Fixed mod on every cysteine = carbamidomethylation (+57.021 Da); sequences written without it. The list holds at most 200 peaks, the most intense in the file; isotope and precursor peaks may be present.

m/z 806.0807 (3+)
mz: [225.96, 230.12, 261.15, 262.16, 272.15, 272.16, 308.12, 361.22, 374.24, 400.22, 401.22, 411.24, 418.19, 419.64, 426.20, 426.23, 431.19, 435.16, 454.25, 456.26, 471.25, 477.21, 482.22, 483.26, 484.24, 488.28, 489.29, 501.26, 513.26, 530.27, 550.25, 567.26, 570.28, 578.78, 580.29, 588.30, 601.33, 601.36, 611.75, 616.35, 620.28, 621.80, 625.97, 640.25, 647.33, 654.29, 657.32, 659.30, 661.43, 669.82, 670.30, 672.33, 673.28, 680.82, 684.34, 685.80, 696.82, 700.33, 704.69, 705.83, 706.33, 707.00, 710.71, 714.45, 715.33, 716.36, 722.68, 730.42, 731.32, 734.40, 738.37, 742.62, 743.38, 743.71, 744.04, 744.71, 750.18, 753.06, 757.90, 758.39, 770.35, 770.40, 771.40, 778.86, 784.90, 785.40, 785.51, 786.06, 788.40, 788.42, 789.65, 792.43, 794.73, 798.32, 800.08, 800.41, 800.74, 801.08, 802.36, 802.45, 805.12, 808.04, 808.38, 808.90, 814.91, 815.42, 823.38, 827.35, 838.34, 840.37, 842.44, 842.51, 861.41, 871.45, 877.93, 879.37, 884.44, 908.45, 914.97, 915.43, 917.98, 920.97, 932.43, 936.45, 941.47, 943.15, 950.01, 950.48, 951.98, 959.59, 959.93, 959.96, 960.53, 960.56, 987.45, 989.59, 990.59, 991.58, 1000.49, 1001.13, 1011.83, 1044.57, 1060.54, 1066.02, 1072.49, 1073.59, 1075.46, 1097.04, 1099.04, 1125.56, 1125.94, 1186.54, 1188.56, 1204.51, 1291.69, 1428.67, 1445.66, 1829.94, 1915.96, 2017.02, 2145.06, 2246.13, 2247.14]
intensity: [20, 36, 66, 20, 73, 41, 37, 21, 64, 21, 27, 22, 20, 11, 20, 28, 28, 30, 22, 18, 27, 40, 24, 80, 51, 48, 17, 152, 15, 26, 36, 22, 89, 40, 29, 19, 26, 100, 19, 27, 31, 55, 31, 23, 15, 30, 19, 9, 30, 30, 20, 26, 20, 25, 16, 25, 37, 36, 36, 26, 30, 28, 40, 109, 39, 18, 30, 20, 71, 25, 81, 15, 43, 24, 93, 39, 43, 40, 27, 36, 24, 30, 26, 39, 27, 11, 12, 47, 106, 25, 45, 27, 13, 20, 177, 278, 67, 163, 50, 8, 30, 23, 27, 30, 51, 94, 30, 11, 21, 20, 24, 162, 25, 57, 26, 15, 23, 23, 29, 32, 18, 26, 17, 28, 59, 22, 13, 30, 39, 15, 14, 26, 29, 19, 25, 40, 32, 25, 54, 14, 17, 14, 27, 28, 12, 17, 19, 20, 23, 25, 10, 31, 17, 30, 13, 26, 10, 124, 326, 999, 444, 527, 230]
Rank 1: GITQTSSINSHDWFGALINLNK 99%
Modified residues: none
Chemical formula: C107H166N30O34
Error: +0.8 ppm
Taxon: Flavobacterium johnsoniae
Order not fixed by the main ion series: G1-I2, S10-W13, G15-A16, N21-K22
Fragment matches: {"261.15": "y2", "262.16": "y2 M+1", "272.16": "b3", "374.24": "y3", "400.22": "b4", "471.25": "y4-NH3", "483.26": "b5-H2O", "484.24": "b5-NH3", "488.28": "y4", "489.29": "y4 M+1", "501.26": "b5", "570.28": "b6-H2O", "588.30": "b6", "601.36": "y5", "657.32": "b7-H2O", "714.45": "y6", "757.90": "y13²⁺", "770.40": "b8-H2O", "771.40": "b8-H2O M+1", "778.86": "b14-H2O²⁺", "788.42": "b8", "800.08": "p-H2O³⁺", "800.41": "p-H2O³⁺ M+1", "800.74": "p-H2O³⁺ M+2", "801.08": "p-H2O³⁺ M+3", "814.91": "y14²⁺", "815.42": "y14²⁺ M+1", "842.51": "y8", "871.45": "y15²⁺", "884.44": "b9-H2O", "908.45": "b17²⁺", "914.97": "y16²⁺", "989.59": "y9", "990.59": "y9 M+1", "1000.49": "y18-NH3²⁺", "1915.96": "y17", "2017.02": "y18", "2145.06": "y19", "2246.13": "y20", "2247.14": "y20 M+1"}

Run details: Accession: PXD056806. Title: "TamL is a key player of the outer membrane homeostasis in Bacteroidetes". Species sampled: Flavobacterium johnsoniae. Sample conditions: medium: CYE medium. Peptides were generated by digestion with trypsin. Data acquired on timsTOF Pro.